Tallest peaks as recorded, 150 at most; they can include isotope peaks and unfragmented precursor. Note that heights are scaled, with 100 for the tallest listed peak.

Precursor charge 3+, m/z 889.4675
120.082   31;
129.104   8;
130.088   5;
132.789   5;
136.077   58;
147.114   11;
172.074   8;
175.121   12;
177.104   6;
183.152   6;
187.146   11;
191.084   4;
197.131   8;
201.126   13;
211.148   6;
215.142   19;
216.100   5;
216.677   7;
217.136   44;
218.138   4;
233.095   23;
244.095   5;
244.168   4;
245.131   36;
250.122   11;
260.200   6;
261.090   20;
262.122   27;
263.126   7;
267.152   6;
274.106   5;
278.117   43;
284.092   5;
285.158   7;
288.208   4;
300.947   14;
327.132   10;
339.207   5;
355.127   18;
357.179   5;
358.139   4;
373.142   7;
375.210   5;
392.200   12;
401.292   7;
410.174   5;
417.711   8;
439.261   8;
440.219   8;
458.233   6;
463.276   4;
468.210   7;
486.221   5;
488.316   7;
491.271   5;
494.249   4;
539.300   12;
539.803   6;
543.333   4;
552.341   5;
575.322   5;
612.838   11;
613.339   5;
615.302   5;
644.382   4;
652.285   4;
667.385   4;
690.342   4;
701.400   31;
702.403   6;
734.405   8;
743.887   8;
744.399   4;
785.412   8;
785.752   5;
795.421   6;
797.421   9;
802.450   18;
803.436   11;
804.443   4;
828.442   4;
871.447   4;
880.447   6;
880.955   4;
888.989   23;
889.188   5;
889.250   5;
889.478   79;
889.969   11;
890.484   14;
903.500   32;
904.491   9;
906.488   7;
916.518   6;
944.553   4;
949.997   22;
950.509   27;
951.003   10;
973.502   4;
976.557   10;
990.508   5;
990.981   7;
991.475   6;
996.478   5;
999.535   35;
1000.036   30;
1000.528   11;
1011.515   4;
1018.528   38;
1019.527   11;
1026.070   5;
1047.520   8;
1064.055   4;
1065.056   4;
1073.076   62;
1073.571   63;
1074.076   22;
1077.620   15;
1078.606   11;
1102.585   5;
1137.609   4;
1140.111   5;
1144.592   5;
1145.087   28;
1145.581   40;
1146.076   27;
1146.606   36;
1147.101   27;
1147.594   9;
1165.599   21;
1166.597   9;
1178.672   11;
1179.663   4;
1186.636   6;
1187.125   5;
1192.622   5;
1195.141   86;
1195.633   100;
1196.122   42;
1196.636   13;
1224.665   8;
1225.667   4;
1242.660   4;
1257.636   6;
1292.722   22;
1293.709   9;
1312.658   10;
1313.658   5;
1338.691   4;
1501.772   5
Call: YNPFFVSRPFVFFDTTGNEIIR 0.99
Formula: C128H180N30O33
Calculated mass: 2665.3329 Da
Error: +17.9 ppm
Bond coverage: 17 of 21
Order not shown by the fragments: Y1-N2, P9-V11, N18-E19
What each peak is: 175.121: y1 | 288.208: y2 | 401.292: y3 | 644.382: y5 | 701.400: y6 | 802.450: y7 | 903.500: y8 | 1018.528: y9 | 1165.599: y10 | 1312.658: y11 | 828.442: y14++ | 906.488: y15++ | 949.997: y16++ | 999.535: y17++ | 1073.076: y18++ | 1146.606: y19++ | 1195.141: y20++ | 278.117: b2 | 1011.515: b8 | 1501.772: b12 | 1137.609: y19-H2O++ | 261.090: b2-NH3 | 358.139: b3-NH3 | 652.285: b5-NH3 | 250.122: a2 | 172.074: internal GN | 216.100: internal NE-CO | 217.136: internal PF-CO | 244.095: internal NE | 245.131: internal PF | 357.179: internal NEI | 392.200: internal PFF | 410.174: internal FFD | 491.271: internal PFFV | 734.405: internal PFFVSR | 120.082: Imm-F | 136.077: Imm-Y | 218.138: internal PF-CO isotope | 702.403: y6 isotope | 1000.036: y17++ isotope | 1019.527: y9 isotope | 1073.571: y18++ isotope | 1074.076: y18++ 2nd isotope | 1147.101: y19++ isotope | 1147.594: y19++ 2nd isotope | 1166.597: y10 isotope | 1195.633: y20++ isotope | 1313.658: y11 isotope

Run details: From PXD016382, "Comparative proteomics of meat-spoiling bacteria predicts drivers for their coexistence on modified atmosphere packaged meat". Sample conditions: material: bacterial cells; medium: meat simulation medium; time: exponential growth phase. The proteins underwent trypsin digestion. Setup: Q Exactive HF-X, HCD.